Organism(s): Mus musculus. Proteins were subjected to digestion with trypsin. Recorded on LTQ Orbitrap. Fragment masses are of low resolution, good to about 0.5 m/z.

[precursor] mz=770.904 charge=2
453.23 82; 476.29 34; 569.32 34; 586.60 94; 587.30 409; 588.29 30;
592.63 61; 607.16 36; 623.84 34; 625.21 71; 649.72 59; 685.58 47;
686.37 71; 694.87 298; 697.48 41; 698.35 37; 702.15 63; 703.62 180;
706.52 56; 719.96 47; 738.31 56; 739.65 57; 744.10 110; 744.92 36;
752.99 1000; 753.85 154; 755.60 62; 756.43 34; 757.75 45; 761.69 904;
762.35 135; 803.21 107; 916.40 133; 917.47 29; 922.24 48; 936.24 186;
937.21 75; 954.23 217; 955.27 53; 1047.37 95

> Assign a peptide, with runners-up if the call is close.
ELNHMLTDTGNR[+6.0201]K[+6.0201] (prob. 99%)

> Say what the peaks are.
prec-H2O++ = 761.69; y5 = 587.30; b12++ = 694.87; b8 = 954.23; b8-H2O = 936.24; y8 = 916.40; y7 = 803.21; y9 = 1047.37; b5 = 625.21; y6 = 702.15; y10++ = 592.63; y11++ = 649.72; b6 = 738.31; b8 M+1 = 955.27; b5-H2O = 607.16; y5-H2O = 569.32; y5 M+1 = 588.29; y8 M+1 = 917.47

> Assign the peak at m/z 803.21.
The ion y7 gives the peak at m/z 803.21; it corresponds to the last 7 residues (TDTGNRK), charge 1+.

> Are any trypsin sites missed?
Missed sites: 0.